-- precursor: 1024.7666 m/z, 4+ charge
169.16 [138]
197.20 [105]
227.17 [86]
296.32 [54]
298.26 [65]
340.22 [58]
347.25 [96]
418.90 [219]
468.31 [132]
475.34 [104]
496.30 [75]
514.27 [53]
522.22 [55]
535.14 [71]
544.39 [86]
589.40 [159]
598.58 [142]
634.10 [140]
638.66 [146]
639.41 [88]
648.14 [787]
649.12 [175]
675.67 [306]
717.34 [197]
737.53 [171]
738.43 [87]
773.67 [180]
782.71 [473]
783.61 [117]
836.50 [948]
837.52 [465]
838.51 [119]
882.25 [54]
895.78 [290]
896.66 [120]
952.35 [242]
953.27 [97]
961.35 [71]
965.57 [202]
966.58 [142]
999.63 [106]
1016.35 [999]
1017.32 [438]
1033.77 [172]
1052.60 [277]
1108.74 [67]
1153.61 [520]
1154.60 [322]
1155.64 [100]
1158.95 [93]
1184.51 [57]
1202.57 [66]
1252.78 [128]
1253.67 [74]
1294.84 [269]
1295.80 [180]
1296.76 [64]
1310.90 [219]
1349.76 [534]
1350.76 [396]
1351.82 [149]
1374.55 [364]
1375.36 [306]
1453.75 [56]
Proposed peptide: NRSSVKTPEPVVPTAPELQPSTSTDQPVTSEPTYQATR 99%
PTMs: none; Explained intensity: 69%; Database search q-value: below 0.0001; Protein match: Mediator of DNA damage checkpoint protein 1 (MDC1, Q14676); Residues: 1233-1270; Taxon: Homo sapiens; Residues whose order the peaks leave open: N1-V5, K6-E9, P10-V11, P13-A15, P16-E17, P20-T22, S23-Q26, P27-V28, P32-Y34, A36-R38
Peak identities:
m/z 347.25: y3
m/z 475.34: y4
m/z 836.50: y7
m/z 418.90: y7 2+
m/z 965.57: y8
m/z 1052.60: y9
m/z 1153.61: y10
m/z 1349.76: y12
m/z 675.67: y12 2+
m/z 1033.77: y19 2+
m/z 544.39: b5
m/z 999.63: b9
m/z 598.58: b11 2+
m/z 1294.84: b12
m/z 648.14: b12 2+
m/z 782.71: b15 2+
m/z 895.78: b17 2+
m/z 952.35: b18 2+
m/z 1016.35: b19 2+
m/z 1158.95: b22 2+
m/z 1374.55: b26 2+
m/z 340.22: b3-H2O
m/z 773.67: b15-H2O 2+ or b7
m/z 1252.78: y11 or b24 2+
m/z 837.52: y7 13C
m/z 966.58: y8 13C
m/z 1154.60: y10 13C
m/z 1295.80: b12 13C
m/z 1350.76: y12 13C

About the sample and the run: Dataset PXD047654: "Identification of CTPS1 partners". The sample is from Homo sapiens. Digestion protease: trypsin. Instrument: Orbitrap Fusion; fragmentation: HCD. Fragment m/z values are accurate only to about 0.5.